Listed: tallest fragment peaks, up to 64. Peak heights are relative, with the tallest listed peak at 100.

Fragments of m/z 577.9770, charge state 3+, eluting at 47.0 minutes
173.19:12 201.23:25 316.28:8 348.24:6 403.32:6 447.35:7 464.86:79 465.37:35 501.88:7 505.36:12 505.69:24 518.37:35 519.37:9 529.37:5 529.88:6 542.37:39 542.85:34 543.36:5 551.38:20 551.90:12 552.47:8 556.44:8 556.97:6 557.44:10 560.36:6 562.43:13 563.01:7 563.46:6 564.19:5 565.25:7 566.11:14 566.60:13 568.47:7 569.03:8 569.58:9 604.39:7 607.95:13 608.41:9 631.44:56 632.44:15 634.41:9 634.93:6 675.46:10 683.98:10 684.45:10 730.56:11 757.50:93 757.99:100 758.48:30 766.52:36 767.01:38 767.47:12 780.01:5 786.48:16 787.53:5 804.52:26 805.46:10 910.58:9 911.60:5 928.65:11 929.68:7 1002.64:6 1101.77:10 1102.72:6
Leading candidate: none found
Neutral mass: 1730.909 Da

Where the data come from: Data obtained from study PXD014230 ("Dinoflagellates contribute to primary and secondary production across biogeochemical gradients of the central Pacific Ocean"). Filters extracted with SDS detergent method; 2 µg peptides injected on Dionex RSLCnano with online 2D active modulation, Orbitrap Fusion, MS1 380-1580 m/z at 240K resolution, data-dependent MS2. The proteins underwent trypsin digestion. MS instrument: Orbitrap Fusion. MS2 resolution: low (0.5 m/z tolerance).